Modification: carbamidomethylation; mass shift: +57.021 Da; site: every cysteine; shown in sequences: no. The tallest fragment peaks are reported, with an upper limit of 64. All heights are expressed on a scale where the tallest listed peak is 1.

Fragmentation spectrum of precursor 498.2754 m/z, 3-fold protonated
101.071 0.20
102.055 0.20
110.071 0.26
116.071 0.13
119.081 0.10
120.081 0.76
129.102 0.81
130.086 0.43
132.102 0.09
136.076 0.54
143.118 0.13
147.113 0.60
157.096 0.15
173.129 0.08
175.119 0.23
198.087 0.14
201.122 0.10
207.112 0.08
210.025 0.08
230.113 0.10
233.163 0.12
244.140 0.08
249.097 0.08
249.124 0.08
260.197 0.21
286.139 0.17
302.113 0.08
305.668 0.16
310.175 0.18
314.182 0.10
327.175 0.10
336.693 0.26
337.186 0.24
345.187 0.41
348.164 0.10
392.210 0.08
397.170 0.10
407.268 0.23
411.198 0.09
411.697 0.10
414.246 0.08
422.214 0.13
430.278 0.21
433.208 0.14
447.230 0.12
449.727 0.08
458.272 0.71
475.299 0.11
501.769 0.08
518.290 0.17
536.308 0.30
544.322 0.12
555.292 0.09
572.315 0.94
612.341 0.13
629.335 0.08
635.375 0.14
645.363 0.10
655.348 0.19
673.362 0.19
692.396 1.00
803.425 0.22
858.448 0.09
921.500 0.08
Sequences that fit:
* RSTLNTQGVEFLK (prob. 99%)
Theoretical neutral mass: 1491.8045 Da; Precursor error: -0.1 ppm; Backbone bonds with an ion: 11 of 12; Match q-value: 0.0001; From protein: Cytochrome P450 CYP4F13 (Cyp4f13, Q99N19); Location: 275-287; Species: Mus musculus; Measured neutral mass: 1491.804 Da
Assigned peaks:
101.071 0.20 <imm. Q>
102.055 0.20 <imm. E>
110.071 0.26 <unknown>
116.071 0.13 <unknown>
119.081 0.10 <unknown>
120.081 0.76 <imm. F>
129.102 0.81 <y1-H2O>
130.086 0.43 <y1-NH3>
132.102 0.09 <unknown>
136.076 0.54 <unknown>
143.118 0.13 <unknown>
147.113 0.60 <y1>
157.096 0.15 <internal-GV>
173.129 0.08 <unknown>
175.119 0.23 <unknown>
198.087 0.14 <unknown>
201.122 0.10 <unknown>
207.112 0.08 <unknown>
210.025 0.08 <unknown>
230.113 0.10 <internal-TQ>
233.163 0.12 <unknown>
244.140 0.08 <b2>
249.097 0.08 <unknown>
249.124 0.08 <unknown>
260.197 0.21 <y2>
286.139 0.17 <internal-GVE>
302.113 0.08 <unknown>
305.668 0.16 <unknown>
310.175 0.18 <unknown>
314.182 0.10 <unknown>
327.175 0.10 <b3-H2O>
336.693 0.26 <unknown>
337.186 0.24 <b6 2+>
345.187 0.41 <b3>
348.164 0.10 <unknown>
392.210 0.08 <b7-H2O 2+>
397.170 0.10 <unknown>
407.268 0.23 <y3>
411.198 0.09 <unknown>
411.697 0.10 <unknown>
414.246 0.08 <unknown>
422.214 0.13 <unknown>
430.278 0.21 <a4>
433.208 0.14 <internal-GVEF>
447.230 0.12 <unknown>
449.727 0.08 <unknown>
458.272 0.71 <b4>
475.299 0.11 <unknown>
501.769 0.08 <unknown>
518.290 0.17 <unknown>
536.308 0.30 <y4>
544.322 0.12 <a5>
555.292 0.09 <b5-NH3>
572.315 0.94 <b5>
612.341 0.13 <unknown>
629.335 0.08 <unknown>
635.375 0.14 <y5>
645.363 0.10 <a6>
655.348 0.19 <b6-H2O>
673.362 0.19 <b6>
692.396 1.00 <y6>
803.425 0.22 <y7-NH3>
858.448 0.09 <b8>
921.500 0.08 <y8>

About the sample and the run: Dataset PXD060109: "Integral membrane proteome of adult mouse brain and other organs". In terms of species, the sample is from Mus musculus. Enzyme: trypsin.